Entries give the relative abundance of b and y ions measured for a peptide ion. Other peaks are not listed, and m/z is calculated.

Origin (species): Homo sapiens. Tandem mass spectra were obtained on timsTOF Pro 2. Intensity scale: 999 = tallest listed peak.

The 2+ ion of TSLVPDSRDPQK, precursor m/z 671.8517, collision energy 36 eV
302.171	795	b_3
372.224	897	y_3
401.239	571	b_4
730.384	204	y_6
845.411	428	y_7
942.464	999	y_8
1041.532	265	y_9
1154.616	204	y_10

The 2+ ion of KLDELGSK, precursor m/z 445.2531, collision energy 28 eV
234.145	140	y_2
291.166	292	y_3
357.213	152	b_3
404.250	260	y_4
486.256	168	b_4
533.293	240	y_5
599.340	48	b_5
648.320	999	y_6
656.361	56	b_6
743.393	208	b_7
761.404	388	y_7

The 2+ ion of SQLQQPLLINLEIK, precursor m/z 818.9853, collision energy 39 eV
216.098	999	b_2
457.241	438	b_4
502.324	533	y_4
585.299	228	b_5
842.535	105	y_7
908.520	580	b_8
1052.671	257	y_9
1180.730	95	y_10

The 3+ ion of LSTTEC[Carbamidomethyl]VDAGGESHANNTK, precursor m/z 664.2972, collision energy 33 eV
201.123	838	b_2
362.203	413	y_3
476.246	126	y_4
507.734	321	y_10 2+
543.252	930	y_11 2+
547.283	138	y_5
600.766	746	y_12 2+
650.300	539	y_13 2+
684.342	287	y_6
730.315	999	y_14 2+
771.374	149	y_7
794.836	815	y_15 2+
845.360	310	y_16 2+
900.417	632	y_8
906.387	230	b_8
939.400	919	y_18 2+
1014.460	115	y_10
1085.497	436	y_11
1200.524	126	y_12
1459.623	609	y_14

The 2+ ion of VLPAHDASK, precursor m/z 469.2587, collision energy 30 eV
234.145	510	y_2
305.182	386	y_3
420.209	469	y_4
518.309	193	b_5
557.268	730	y_5
628.305	648	y_6
725.358	999	y_7